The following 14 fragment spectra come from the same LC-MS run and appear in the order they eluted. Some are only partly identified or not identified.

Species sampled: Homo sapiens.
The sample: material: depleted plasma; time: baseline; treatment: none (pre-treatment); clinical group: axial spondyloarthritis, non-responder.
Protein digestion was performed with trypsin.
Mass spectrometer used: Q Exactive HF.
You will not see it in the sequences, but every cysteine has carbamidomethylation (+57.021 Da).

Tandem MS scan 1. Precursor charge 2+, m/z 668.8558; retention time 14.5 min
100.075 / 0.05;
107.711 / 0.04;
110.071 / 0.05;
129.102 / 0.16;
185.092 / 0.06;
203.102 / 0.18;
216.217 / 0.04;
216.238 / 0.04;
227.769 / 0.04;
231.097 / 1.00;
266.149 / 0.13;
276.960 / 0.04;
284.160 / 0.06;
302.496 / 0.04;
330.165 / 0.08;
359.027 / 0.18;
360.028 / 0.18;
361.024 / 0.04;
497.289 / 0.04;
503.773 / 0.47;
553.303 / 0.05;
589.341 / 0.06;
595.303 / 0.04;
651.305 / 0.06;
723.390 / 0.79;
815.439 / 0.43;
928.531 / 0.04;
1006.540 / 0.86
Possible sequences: not identified
Measured neutral mass: 1335.697 Da

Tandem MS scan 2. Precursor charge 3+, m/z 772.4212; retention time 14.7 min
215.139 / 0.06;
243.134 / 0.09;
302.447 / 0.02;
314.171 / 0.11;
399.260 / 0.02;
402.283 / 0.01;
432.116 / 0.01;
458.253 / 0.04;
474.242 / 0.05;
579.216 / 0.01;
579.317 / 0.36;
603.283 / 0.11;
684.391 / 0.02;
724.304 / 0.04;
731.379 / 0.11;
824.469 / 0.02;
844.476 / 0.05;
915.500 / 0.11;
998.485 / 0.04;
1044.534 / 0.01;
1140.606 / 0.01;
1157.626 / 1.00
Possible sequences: no peptide assigned
Measured neutral mass: 2314.242 Da

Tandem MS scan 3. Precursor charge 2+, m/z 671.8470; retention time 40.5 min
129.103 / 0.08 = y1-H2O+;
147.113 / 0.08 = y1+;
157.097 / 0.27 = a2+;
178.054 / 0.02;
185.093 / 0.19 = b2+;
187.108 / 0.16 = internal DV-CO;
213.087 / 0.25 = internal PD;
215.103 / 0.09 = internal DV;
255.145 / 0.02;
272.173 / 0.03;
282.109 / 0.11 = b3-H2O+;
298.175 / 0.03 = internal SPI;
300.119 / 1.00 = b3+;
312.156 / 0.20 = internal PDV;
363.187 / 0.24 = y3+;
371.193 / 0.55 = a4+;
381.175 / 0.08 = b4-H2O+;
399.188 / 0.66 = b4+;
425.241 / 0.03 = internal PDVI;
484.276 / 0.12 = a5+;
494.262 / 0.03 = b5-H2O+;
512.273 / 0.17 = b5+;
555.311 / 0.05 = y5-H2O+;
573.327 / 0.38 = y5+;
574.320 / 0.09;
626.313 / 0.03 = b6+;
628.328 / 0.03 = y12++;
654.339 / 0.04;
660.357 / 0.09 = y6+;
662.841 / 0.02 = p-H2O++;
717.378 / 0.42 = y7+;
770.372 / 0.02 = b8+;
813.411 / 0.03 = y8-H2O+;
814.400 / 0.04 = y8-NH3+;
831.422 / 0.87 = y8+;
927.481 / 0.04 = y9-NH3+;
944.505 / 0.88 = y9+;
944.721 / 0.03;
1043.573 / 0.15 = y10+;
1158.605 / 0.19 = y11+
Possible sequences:
#1 SPDVINGSPISQ(+0.98)K: 0.98
Explained intensity: 97%
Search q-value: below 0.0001
Measured neutral mass: 1341.679 Da

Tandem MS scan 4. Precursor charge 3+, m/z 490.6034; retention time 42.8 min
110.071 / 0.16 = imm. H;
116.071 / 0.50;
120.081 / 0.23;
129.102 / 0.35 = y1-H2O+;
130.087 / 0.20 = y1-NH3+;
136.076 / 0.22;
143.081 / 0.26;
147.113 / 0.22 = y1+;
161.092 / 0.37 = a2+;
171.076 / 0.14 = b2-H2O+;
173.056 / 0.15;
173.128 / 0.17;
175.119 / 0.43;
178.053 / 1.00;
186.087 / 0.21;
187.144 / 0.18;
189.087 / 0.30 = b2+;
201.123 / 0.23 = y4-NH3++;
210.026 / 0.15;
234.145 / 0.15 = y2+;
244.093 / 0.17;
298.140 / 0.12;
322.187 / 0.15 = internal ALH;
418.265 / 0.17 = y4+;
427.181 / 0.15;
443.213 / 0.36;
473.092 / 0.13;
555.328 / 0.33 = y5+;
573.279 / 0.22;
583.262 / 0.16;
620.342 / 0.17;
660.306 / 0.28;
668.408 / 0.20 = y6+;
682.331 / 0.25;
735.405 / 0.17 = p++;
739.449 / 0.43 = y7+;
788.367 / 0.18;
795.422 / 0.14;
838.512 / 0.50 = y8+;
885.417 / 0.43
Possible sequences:
#1 STQDTVVALHALSK: 0.99
Explained intensity: 39%
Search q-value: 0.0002
Measured neutral mass: 1468.788 Da

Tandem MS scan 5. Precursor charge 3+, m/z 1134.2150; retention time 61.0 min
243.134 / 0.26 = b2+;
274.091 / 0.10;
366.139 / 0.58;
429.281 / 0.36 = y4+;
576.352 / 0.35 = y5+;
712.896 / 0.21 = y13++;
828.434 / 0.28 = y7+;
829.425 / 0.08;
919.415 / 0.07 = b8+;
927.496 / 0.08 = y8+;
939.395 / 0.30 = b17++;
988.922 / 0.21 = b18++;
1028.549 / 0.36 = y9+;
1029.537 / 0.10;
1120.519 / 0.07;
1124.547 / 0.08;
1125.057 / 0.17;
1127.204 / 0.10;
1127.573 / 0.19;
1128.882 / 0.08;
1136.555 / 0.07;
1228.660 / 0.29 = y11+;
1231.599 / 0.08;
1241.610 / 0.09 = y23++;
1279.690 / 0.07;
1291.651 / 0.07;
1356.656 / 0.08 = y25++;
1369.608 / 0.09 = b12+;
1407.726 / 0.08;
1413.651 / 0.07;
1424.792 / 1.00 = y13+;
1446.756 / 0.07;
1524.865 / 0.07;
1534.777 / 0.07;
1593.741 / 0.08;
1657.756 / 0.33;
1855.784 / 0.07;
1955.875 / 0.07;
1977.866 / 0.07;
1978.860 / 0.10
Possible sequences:
#1 LESEETMVLEAHDAQGDVPVTVTVHDFPGKK, carrying a sodium ion in place of a proton (+21.982 Da) at an undetermined site: 0.40
#2 anything else: 0.60
Measured neutral mass: 3399.623 Da

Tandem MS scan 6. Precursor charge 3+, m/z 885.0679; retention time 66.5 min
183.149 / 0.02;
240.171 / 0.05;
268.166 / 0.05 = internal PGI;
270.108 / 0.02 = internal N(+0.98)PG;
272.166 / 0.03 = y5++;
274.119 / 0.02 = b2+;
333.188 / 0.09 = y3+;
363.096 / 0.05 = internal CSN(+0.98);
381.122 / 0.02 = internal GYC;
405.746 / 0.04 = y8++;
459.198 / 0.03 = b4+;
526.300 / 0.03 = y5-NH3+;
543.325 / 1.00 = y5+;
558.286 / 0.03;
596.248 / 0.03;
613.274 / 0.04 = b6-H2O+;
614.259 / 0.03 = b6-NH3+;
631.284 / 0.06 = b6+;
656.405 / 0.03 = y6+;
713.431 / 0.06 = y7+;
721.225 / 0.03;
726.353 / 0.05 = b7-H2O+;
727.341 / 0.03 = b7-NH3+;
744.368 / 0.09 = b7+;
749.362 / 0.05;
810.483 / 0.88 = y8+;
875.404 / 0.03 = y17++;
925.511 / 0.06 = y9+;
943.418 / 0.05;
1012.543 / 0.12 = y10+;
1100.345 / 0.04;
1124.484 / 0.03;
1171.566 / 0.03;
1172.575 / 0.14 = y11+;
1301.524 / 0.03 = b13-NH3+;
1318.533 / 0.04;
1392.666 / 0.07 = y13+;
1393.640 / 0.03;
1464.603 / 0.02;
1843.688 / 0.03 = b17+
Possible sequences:
#1 WSGQTAICDNGAGYCSN(+0.98)PGIPIGTR: 0.99
Explained intensity: 87%
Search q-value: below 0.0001
Measured neutral mass: 2652.182 Da

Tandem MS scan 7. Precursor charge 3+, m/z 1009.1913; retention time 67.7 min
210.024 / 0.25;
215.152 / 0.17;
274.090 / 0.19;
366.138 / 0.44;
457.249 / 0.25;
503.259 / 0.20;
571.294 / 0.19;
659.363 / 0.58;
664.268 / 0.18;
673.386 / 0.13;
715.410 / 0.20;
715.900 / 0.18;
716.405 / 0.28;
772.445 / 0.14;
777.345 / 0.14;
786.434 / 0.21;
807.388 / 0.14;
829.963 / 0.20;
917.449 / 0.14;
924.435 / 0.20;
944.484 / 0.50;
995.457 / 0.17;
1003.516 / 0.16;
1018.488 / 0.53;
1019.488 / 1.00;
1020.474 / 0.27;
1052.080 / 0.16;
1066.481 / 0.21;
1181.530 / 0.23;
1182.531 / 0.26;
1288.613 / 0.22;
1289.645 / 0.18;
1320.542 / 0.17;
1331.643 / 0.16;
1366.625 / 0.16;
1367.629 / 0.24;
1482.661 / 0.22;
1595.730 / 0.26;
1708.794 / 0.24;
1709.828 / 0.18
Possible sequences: no confident match
Measured neutral mass: 3024.552 Da

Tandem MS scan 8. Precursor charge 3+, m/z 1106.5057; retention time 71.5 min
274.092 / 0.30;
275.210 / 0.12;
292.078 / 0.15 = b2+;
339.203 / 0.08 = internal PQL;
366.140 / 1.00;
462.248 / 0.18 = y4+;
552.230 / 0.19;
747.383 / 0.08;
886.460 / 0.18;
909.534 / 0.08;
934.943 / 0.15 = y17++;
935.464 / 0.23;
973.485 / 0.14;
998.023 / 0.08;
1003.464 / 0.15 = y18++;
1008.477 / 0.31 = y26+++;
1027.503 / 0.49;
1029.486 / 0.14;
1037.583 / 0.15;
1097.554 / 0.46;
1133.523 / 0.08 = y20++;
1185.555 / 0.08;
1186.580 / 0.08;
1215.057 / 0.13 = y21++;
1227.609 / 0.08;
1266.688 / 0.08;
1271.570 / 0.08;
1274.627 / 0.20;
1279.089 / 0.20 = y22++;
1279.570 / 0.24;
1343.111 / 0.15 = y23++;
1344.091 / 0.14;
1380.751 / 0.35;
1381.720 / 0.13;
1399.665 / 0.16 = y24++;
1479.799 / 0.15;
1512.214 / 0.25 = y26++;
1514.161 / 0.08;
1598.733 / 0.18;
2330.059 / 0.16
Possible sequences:
#1 MCPQLQQYEMHGPEGLRVGFYESDVMGR selected as M+3: 0.90
Explained intensity: 26%
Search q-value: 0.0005
Measured neutral mass: 3316.495 Da (M+3 peak)

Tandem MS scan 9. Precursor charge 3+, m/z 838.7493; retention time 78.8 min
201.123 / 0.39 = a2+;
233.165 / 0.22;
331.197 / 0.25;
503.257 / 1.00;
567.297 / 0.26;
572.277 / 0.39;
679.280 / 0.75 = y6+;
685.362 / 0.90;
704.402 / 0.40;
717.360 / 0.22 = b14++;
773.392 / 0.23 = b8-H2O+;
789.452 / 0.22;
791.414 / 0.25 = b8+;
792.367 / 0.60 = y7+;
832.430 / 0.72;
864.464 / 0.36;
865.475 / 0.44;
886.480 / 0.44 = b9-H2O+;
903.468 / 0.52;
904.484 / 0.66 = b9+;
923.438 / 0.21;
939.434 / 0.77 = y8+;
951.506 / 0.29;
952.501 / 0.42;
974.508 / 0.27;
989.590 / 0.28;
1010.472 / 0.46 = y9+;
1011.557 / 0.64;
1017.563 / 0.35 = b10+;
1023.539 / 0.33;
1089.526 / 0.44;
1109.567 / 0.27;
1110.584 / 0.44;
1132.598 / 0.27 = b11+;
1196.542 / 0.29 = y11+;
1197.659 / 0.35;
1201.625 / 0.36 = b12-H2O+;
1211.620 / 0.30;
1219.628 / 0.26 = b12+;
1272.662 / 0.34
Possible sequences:
#1 EVGTPHGIILDSVDAAFICP(+15.99)GSSR: 0.35
#2 anything else: 0.65
Measured neutral mass: 2513.226 Da

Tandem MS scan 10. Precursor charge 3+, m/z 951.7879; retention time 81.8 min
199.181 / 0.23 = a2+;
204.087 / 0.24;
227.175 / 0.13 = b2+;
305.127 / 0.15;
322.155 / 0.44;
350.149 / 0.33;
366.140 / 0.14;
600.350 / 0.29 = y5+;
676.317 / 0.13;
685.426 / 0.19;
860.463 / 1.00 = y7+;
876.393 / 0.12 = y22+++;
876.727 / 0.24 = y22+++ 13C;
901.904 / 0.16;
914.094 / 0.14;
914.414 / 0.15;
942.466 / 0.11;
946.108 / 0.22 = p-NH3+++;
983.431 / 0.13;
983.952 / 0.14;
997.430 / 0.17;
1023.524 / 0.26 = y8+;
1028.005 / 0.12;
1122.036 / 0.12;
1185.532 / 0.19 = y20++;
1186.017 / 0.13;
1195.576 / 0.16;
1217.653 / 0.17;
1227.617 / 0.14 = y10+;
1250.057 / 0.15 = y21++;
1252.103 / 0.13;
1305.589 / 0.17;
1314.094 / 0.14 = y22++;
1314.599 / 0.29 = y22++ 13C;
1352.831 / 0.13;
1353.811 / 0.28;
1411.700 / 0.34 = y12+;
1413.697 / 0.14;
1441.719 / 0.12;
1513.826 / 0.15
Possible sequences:
#1 LLQEGQALEYVCPSGFYPYPVQTR, carrying a potassium ion in place of a proton (+37.956 Da) at an undetermined site: 0.40
#2 anything else: 0.60
Measured neutral mass: 2852.342 Da

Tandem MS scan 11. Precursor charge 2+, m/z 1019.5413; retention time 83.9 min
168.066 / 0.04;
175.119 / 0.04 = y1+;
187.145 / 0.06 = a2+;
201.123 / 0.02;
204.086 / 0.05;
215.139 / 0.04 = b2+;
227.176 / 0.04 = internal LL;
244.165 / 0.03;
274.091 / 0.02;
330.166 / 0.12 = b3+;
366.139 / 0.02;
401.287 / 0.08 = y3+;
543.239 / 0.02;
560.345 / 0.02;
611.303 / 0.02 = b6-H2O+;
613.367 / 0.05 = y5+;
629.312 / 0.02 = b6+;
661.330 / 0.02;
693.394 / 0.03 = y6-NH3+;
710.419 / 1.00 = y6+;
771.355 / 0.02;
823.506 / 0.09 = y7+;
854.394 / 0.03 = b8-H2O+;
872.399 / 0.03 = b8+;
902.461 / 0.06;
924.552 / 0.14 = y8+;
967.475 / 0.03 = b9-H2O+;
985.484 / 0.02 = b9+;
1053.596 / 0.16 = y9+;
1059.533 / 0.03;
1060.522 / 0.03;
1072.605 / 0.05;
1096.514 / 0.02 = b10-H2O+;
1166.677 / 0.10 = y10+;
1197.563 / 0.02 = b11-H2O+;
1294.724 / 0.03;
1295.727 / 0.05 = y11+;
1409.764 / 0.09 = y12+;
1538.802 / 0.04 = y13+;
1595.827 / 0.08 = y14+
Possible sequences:
#1 TLDLGENQ(+0.98)LETLPPDLLR: 0.80
#2 TLDLGEN(+0.98)QLETLPPDLLR: 0.20
Same sequence; the site is what is uncertain.
Measured neutral mass: 2037.068 Da

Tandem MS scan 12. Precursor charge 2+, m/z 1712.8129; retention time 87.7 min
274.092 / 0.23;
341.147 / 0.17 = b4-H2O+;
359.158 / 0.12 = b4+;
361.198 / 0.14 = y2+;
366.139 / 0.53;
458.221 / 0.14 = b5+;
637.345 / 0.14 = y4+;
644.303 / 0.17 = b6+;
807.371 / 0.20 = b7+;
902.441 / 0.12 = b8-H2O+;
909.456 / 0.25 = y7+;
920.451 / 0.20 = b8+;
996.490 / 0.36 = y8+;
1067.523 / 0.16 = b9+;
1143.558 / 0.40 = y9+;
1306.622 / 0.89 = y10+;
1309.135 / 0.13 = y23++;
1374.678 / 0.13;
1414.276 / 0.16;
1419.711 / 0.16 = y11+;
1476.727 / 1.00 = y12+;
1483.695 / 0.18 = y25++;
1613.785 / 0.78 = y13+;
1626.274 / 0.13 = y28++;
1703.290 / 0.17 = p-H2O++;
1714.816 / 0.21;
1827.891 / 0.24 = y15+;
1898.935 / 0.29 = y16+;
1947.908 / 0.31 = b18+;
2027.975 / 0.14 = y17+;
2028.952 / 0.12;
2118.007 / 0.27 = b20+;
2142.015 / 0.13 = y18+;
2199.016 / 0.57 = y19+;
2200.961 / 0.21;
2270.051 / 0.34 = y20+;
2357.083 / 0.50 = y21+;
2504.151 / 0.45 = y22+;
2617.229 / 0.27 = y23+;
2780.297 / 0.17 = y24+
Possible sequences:
#1 GDSVVWYLFSAGNEADVHGIYFSGNTYLWR selected as M+1: 0.99
Explained intensity: 86%
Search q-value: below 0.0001
Measured neutral mass: 3423.611 Da (M+1 peak)

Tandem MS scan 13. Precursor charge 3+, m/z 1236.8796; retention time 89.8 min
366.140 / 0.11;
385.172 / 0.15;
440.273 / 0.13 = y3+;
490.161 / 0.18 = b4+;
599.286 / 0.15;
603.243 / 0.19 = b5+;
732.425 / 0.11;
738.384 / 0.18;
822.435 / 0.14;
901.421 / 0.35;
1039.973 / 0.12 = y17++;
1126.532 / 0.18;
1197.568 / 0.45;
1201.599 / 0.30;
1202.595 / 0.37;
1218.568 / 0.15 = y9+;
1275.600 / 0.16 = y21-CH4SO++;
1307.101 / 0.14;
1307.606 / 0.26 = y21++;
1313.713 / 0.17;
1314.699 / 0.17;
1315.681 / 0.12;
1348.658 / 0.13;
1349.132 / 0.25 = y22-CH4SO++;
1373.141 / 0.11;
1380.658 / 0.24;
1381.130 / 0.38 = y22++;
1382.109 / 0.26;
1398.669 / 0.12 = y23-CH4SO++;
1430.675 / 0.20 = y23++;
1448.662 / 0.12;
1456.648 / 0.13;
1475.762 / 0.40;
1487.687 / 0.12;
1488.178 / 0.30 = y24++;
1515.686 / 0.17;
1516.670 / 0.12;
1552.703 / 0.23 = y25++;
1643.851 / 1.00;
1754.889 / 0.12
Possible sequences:
#1 DMENLEDVFYQMIDESQ(+0.98)SLSLCGM(+15.99)VWEHRK selected as M+2: 0.80
#2 DMENLEDVFYQ(+0.98)MIDESQSLSLCGM(+15.99)VWEHRK selected as M+2: 0.10
Measured neutral mass: 3707.617 Da (M+2 peak)

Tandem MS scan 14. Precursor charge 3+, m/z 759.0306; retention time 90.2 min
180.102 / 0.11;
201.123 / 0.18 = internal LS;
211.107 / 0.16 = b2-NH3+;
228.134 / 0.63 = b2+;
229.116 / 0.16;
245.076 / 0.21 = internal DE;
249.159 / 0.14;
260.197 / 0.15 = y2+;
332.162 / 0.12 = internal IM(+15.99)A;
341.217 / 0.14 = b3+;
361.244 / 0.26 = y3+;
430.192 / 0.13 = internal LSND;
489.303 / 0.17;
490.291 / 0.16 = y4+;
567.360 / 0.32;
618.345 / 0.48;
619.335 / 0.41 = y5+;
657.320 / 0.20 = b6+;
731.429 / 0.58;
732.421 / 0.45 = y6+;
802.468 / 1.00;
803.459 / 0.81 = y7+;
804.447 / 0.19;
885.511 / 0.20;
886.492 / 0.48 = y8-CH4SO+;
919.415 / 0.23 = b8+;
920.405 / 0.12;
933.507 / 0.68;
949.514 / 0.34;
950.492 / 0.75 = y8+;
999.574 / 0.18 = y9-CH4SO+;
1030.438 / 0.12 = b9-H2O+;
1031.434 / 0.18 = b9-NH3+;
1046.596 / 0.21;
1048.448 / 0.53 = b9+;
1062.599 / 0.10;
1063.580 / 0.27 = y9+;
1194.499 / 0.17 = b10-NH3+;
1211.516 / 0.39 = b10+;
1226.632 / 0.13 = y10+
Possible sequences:
#1 VQLSNDFDEYIM(+15.99)AIEQ(+0.98)TIK selected as M+1: 0.80
#2 VQLSN(+0.98)DFDEYIM(+15.99)AIEQ(+0.98)TIK: 0.05
#3 anything else: 0.15
A deamidated peptide is hard to tell from a heavier isotope of the unmodified one.
Measured neutral mass: 2274.070 Da (M+1 peak)